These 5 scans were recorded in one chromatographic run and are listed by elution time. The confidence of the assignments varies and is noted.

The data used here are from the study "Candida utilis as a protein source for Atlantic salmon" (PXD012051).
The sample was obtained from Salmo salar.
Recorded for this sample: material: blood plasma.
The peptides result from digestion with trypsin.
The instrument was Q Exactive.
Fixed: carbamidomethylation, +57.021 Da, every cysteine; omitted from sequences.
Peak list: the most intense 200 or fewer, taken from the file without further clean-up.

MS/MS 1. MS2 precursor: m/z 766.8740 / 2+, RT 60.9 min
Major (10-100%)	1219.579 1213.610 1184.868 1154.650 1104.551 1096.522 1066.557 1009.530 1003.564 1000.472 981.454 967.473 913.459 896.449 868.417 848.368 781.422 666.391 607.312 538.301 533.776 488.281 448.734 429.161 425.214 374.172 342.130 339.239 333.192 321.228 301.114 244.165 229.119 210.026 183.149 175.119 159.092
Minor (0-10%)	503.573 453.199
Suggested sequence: unassigned
Neutral mass: 1531.733 Da

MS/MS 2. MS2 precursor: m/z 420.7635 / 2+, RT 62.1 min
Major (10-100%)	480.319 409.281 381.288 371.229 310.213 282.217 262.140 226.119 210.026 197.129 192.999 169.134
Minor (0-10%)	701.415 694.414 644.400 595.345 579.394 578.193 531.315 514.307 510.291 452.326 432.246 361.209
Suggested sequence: VIVPVADK
How sure: less likely, 25%
Other possibilities: PVLPVTSK (less likely, 20%); VIPVVADK (less likely, 5%)
Neutral mass: 839.512 Da
Peak assignments under the best match: 262.14: y(2)+; 432.25: y(4)+; 371.23: y(7)++; 409.28: b(4)+; 694.41: b(7)+; 381.29: a(4)+; 310.21: internal IVP

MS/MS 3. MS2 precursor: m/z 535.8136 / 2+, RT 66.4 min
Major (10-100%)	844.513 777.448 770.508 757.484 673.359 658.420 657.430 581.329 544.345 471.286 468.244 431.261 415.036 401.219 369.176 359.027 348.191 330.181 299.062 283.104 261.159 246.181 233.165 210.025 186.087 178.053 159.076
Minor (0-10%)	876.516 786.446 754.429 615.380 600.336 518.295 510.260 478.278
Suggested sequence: DGQLLIGQVK
How sure: highly likely, 95%
Other possibilities: nothing close
Matched intensity: 22% | Neutral mass: 1069.613 Da
Peak assignments: 246.18: y(2)+; 431.26: y(4)+; 544.35: y(5)+; 657.43: y(6)+; 770.51: y(7)+; 283.10: b(3)-H2O+; 510.26: b(5)-NH3+

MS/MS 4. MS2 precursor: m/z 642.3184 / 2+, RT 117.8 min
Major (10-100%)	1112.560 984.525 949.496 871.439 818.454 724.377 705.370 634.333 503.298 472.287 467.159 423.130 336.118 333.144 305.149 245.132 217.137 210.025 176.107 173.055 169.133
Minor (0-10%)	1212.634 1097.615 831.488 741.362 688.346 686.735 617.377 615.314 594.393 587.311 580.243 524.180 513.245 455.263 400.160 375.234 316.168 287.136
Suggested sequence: unassigned
Neutral mass: 1282.622 Da

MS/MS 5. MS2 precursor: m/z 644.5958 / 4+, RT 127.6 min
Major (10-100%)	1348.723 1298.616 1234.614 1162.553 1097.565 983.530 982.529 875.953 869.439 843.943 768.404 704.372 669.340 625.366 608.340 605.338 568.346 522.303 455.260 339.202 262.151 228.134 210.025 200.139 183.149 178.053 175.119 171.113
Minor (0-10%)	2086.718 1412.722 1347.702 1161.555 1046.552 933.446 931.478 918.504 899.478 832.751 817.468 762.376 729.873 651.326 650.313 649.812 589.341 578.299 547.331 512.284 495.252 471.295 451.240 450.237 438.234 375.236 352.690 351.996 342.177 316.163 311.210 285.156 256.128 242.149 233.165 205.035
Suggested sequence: QVQVSFVSRIPVAFPTGDANSLSR
How sure: about even, 40%
Other possibilities: nothing close
Neutral mass: 2574.354 Da
Peak assignments: 175.12: y(1)+; 262.15: y(2)+; 375.24: y(3)+; 762.38: y(7)+; 228.13: b(2)+; 455.26: b(4)+; 438.23: b(4)-NH3+; 200.14: a(2)+